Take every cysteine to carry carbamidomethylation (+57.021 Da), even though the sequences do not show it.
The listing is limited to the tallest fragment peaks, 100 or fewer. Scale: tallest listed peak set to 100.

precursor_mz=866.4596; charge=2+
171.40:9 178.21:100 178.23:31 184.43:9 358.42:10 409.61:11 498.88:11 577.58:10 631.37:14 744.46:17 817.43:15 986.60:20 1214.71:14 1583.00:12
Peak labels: 986.60 -> y7; 744.46 -> y6; 1214.71 -> y9; 631.37 -> y5
Candidates, best first:
* VSSDEDLK[GG]LTELLR - 0.90
Molecular formula: C73H126N20O28 | Cleavages seen: 4 of 13 | Precursor neutral mass: 1730.905 Da | Order taken from the database: V1-E5, D6-L7, T10-R14

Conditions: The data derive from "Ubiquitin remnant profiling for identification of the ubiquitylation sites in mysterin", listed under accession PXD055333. Organism(s): Homo sapiens. Experimental condition: strain: HEK293T; material: cells; genotype: mysterin RING finger and RZ finger mutant (H4014N/H4509A) overexpression; extract: K-ε-GG ubiquitin remnant peptide enrichment. Proteolytic enzyme: trypsin. Fragmentation was carried out by HCD, with Orbitrap Fusion Lumos as the instrument.